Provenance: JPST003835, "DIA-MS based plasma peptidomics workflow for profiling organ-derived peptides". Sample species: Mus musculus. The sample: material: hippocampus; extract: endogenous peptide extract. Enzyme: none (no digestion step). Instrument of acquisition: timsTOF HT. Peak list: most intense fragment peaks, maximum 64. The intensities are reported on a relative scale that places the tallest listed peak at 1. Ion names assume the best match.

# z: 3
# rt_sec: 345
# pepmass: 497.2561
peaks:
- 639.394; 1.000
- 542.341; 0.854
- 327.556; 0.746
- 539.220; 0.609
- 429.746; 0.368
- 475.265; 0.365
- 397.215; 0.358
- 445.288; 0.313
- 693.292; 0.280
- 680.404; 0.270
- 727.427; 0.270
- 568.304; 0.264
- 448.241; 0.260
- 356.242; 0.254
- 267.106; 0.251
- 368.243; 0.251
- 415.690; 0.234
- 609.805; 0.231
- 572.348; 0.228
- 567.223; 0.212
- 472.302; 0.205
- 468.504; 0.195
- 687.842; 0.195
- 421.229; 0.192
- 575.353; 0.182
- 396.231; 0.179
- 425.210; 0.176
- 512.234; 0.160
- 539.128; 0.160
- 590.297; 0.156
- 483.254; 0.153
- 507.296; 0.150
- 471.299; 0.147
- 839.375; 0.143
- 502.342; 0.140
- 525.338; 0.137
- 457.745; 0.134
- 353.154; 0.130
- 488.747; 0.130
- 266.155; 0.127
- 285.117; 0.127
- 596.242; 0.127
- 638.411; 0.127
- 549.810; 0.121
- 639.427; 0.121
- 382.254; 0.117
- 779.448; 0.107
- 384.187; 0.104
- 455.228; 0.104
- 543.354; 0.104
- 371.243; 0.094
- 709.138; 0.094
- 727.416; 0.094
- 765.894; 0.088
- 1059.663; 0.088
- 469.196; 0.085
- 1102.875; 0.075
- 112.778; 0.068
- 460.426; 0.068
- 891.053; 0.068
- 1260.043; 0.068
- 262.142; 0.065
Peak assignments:
471.299  y(4)
542.341  y(5) +A
639.394  y(6) +P
353.154  b(4)
539.220  b(6) +DA
693.292  b(8) +PG
687.842  b(15)^2
382.254  y(3)-H2O
779.448  y(8)-H2O
356.242  ARK internal
396.231  PAAR internal
Assignment: GTHGDAPGASPAARKP
ID confidence: probable
Mods: none
Precursor error: +2.1 ppm
Backbone bonds with an ion: 7 of 15
Taxon: Mus musculus
Measured neutral mass: 1488.746 Da
Residues the ladder does not order: G1-G4, D5-A6, P7-G8, A9-S10, A13-K15